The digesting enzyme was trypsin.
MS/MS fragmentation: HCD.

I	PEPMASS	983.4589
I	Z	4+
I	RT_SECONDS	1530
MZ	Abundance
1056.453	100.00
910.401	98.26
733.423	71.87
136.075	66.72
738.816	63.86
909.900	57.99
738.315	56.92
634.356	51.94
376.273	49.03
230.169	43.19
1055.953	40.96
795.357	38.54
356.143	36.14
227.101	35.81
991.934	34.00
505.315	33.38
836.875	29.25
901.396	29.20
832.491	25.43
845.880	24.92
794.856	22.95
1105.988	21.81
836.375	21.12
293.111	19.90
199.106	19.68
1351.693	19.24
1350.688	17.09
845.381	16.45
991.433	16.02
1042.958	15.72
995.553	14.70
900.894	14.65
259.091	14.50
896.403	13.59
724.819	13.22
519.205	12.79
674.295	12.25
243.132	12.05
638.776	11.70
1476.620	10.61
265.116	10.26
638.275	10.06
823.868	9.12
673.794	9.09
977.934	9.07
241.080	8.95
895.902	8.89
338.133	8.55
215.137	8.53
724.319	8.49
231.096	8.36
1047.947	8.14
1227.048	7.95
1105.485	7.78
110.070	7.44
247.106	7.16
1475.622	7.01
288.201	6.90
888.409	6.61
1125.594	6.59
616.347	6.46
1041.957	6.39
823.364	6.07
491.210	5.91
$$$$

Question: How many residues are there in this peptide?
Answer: Residue count: 28.

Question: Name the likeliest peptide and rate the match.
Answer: [TMT6plex]-EEERDEEEAEITEYEVLEEPEEYVVEEK[TMT6plex]
Confidence in the match: 99%

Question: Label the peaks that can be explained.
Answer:
1056.453 → b15 2+ isotope
910.401 → b13 2+ isotope
733.423 → y4
136.075 → imm(Y)
738.816 → b10 2+ isotope
909.900 → b13 2+
738.315 → b10 2+
634.356 → y3
376.273 → y1
230.169 → cleaved tag
1055.953 → b15 2+
795.357 → b11 2+ isotope
356.143 → int EEP
227.101 → int EP
991.934 → b14 2+ isotope
505.315 → y2
836.875 → b12-H2O 2+ isotope
901.396 → b13-NH3 2+
832.491 → y5
845.880 → b12 2+ isotope
794.856 → b11 2+
836.375 → b12-H2O 2+
293.111 → int EY
199.106 → int EP-CO
1351.693 → y9 isotope
1350.688 → y9
845.381 → b12 2+
991.433 → b14 2+
995.553 → y6
900.894 → b13-H2O 2+
259.091 → int EE
519.205 → int PEEY
674.295 → b9 2+ isotope
243.132 → int EI
638.776 → b8 2+ isotope
1476.620 → b10 isotope
265.116 → int EY-CO
638.275 → b8 2+
673.794 → b9 2+
241.080 → int EE-H2O
338.133 → int EEP-H2O
215.137 → int IT
231.096 → int TE
1105.485 → b16 2+
1475.622 → b10
616.347 → y3-H2O